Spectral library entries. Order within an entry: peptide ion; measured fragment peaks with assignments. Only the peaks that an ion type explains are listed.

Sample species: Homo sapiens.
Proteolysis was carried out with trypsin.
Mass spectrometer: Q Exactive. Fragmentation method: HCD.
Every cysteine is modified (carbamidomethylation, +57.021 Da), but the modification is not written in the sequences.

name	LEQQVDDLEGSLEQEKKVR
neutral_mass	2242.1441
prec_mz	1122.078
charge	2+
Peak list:
1. 101.0711   26.7 <imm. Q>
2. 175.1186   54.6 <y1>
3. 215.1386   13.4 <a2>
4. 240.0974   25.2 <EQ-H2O internal>
5. 243.1335   27.6 <b2>
6. 257.1238   48.8 <QQ internal>
7. 258.1079   8.4 <EQ internal>
8. 274.1867   30.1 <y2>
9. 356.1924   9.3 <QQV internal>
10. 368.1557   13.3 <EQQ-H2O internal>
11. 371.1917   44.8 <b3>
12. 386.1663   11.4 <EQQ internal>
13. 402.2814   42.4 <y3>
14. 458.1871   7.1 <QVDD internal>
15. 471.2184   9.4 <QQVD internal>
16. 485.2342   7.1 <EQQV internal>
17. 499.2497   56.3 <b4>
18. 530.3760   40.4 <y4>
19. 570.3235   11.3 <a5>
20. 580.3080   7.8 <b5-H2O>
21. 581.2911   7.8 <b5-NH3>
22. 598.3179   36.8 <b5>
23. 659.4181   19.4 <y5>
24. 708.3942   9.3 <y12^2>
25. 713.3444   20.0 <b6>
26. 765.9073   14.2 <y13^2>
27. 787.4763   38.9 <y6>
28. 810.3602   7.4 <b7-H2O>
29. 823.4210   8.3 <y14^2>
30. 828.3710   29.5 <b7>
31. 872.9551   14.4 <y15^2>
32. 916.5188   28.7 <y7>
33. 927.9783   8.0 <y16-H2O^2>
34. 928.4741   17.8 <y16-NH3^2>
35. 936.9838   19.5 <y16^2>
36. 941.4559   11.3 <b8>
37. 992.0077   18.5 <y17-H2O^2>
38. 992.5031   51.3 <y17-NH3^2>
39. 1001.0133   32.1 <y17^2>
40. 1029.6033   21.0 <y8>
41. 1065.5358   10.5 <y18^2>
42. 1070.5001   10.6 <b9>
43. 1113.0715   35.1 <precursor-H2O^2>
44. 1113.5687   68.8 <precursor-NH3^2>
45. 1116.6342   18.6 <y9>
46. 1173.6558   100.0 <y10>
47. 1302.6986   60.1 <y11>
48. 1415.7815   48.9 <y12>
49. 1530.8092   39.1 <y13>
50. 1645.8368   64.3 <y14>
51. 1744.9047   25.3 <y15>
Confidence: 99%

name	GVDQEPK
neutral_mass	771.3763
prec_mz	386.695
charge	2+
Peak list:
1. 101.1076   1.1 <imm. K>
2. 102.0551   1.1 <imm. E>
3. 129.1019   100.0 <a2>
4. 130.0860   3.8 <y1-NH3>
5. 147.1124   7.8 <y1>
6. 157.0968   12.1 <b2>
7. 226.1545   7.3 <y2-H2O>
8. 244.0924   8.2 <DQ internal>
9. 244.1651   49.5 <y2>
10. 355.1967   10.9 <y3-H2O>
11. 373.1345   3.2 <DQE internal>
12. 373.2073   2.3 <y3>
13. 483.2548   3.8 <y4-H2O>
14. 484.2378   6.6 <y4-NH3>
15. 501.2650   8.5 <y4>
16. 598.2811   2.2 <y5-H2O>
17. 599.2647   3.8 <y5-NH3>
18. 616.2917   46.6 <y5>
Confidence: 99%